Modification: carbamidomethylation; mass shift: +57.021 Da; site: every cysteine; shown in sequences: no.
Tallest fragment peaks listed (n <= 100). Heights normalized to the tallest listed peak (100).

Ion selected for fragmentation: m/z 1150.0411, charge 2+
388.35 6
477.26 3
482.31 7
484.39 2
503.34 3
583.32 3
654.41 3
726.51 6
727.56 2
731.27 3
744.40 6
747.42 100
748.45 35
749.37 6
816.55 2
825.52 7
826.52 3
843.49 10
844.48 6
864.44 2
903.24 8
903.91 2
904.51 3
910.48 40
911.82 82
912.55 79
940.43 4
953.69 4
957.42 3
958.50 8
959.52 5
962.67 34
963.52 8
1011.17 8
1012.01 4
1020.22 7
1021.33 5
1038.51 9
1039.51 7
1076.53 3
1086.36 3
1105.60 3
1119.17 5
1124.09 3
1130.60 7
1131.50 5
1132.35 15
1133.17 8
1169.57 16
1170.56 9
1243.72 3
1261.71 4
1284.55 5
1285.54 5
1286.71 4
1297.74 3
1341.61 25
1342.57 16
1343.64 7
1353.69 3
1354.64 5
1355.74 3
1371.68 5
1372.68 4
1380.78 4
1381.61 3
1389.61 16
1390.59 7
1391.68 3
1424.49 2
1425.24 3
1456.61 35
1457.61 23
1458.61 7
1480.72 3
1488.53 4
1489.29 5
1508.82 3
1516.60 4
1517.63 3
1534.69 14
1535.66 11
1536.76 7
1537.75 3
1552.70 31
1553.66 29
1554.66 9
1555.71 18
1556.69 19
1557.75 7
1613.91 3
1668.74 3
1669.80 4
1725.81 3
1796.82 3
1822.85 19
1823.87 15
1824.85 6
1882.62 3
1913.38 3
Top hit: FIDTPGLVDGDMQYPFDVNR, secure
Monoisotopic mass: 2298.0627 Da
Precursor error: +2.2 ppm
Matched intensity: 69%
Bonds covered: 15 of 19
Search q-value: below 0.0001
Precursor neutral mass: 2298.068 Da
Order not fixed by the main ion series: I2-D3, P15-F16, V18-R20
What each peak is: 388.35 y3, 477.26 b4, 503.34 y4, 726.51 b7-H2O, 727.56 b7-H2O 13C, 744.40 b7, 747.42 y6, 748.45 y6 13C, 825.52 b8-H2O, 826.52 b8-H2O 13C, 843.49 b8, 844.48 b8 13C, 903.24 y16-H2O²⁺, 910.48 y7, 911.82 y16²⁺, 940.43 b9-H2O, 958.50 b9, 959.52 b9 13C, 962.67 y17²⁺, 1038.51 y8, 1039.51 y8 13C, 1076.53 y19²⁺, 1130.60 b11, 1131.50 b11 13C, 1169.57 y9, 1170.56 y9 13C, 1261.71 b12, 1284.55 y10, 1285.54 y10 13C, 1341.61 y11, 1342.57 y11 13C, 1371.68 b13-H2O, 1389.61 b13, 1390.59 b13 13C, 1456.61 y12, 1457.61 y12 13C, 1534.69 b14-H2O, 1552.70 b14, 1553.66 b14 13C, 1555.71 y13, 1556.69 y13 13C, 1668.74 y14, 1725.81 y15, 1796.82 b16, 1822.85 y16, 1823.87 y16 13C

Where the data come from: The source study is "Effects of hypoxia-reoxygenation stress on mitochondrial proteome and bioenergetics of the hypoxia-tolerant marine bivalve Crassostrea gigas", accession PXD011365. The biological material was derived from Magallana gigas. Sample details: material: gill mitochondria; extract: phosphoprotein-enriched mitochondrial proteins. Protease: trypsin. Fragment tolerance: 0.5 m/z.